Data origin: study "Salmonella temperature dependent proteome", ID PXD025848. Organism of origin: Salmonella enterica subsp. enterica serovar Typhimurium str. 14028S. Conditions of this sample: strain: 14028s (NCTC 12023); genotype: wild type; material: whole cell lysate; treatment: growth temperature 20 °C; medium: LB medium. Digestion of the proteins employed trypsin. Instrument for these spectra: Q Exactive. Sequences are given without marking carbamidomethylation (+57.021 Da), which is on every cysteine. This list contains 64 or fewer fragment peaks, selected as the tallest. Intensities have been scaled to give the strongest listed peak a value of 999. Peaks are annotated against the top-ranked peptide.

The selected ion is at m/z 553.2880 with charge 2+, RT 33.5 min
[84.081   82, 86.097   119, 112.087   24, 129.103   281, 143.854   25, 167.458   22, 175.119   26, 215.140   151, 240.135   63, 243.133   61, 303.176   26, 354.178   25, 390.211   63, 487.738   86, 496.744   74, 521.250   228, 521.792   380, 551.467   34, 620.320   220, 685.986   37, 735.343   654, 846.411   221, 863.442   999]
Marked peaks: 175.119 [y1], 303.176 [y2], 390.211 [y3], 521.250 [y4], 620.320 [y5], 735.343 [y6], 863.442 [y7], 496.744 [y8++], 243.133 [b2], 846.411 [y7-NH3], 487.738 [y8-H2O++], 215.140 [a2], 84.081 [imm(K-NH3)], 86.097 [imm(L/I)], 112.087 [imm(R-NH3)]
Putative IDs:
  LEKDVMSQR, 0.99
PTMs: none; Monoisotopic mass: 1104.5597 Da; Matched intensity: 78%; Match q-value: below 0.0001; Neutral mass: 1104.561 Da